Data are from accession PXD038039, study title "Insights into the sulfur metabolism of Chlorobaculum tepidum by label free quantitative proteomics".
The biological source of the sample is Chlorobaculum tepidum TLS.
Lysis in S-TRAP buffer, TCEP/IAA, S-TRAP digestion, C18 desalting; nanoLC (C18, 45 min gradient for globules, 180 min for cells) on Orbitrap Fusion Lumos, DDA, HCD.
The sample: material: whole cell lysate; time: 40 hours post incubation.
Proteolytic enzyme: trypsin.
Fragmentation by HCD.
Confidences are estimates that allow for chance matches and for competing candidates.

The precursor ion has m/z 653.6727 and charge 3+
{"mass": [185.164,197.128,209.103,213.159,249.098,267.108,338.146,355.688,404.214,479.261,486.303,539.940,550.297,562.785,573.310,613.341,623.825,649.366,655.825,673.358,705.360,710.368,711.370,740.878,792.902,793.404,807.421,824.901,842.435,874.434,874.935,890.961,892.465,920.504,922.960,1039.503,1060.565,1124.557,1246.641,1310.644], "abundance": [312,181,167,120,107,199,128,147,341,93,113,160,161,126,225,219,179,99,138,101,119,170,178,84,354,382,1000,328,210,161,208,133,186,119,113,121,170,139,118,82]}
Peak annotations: y5+ at 573.31 | y6+ at 710.37 | y6++ at 355.69 | y7+ at 807.42 | y7++ at 404.21 | y8+ at 920.50 | y10+ at 1124.56 | y10++ at 562.79 | y11+ at 1310.64 | y11++ at 655.83 | y12++ at 705.36 | y13++ at 740.88 | y14+++ at 539.94 | b2+ at 213.16 | b4+ at 479.26 | b5+ at 550.30 | b6+ at 649.37 | b8+ at 892.47 | b9+ at 1039.50 | y10-CH4SO+ at 1060.57 | y11-CH4SO+ at 1246.64 | y11-CH4SO++ at 623.83 | y12-CH4SO++ at 673.36 | a2+ at 185.16 | int HA at 209.10 | int EH-H2O at 249.10 | int EH at 267.11 | int EHA at 338.15
Sequences that fit:
* VIEHAVWGM(+15.99)LPHNNLGR: secure
PTMs: oxidation on M9; Monoisotopic mass: 1957.9945 Da; Precursor error: +0.9 ppm; Intensity explained: 66%; Cleavages seen: 11 of 16; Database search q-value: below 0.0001; Protein: Large ribosomal subunit protein uL13 (rplM, Q8KBK4); Location: 106-122; Neutral mass: 1957.996 Da; Order taken from the database: V1-I2, N13-R17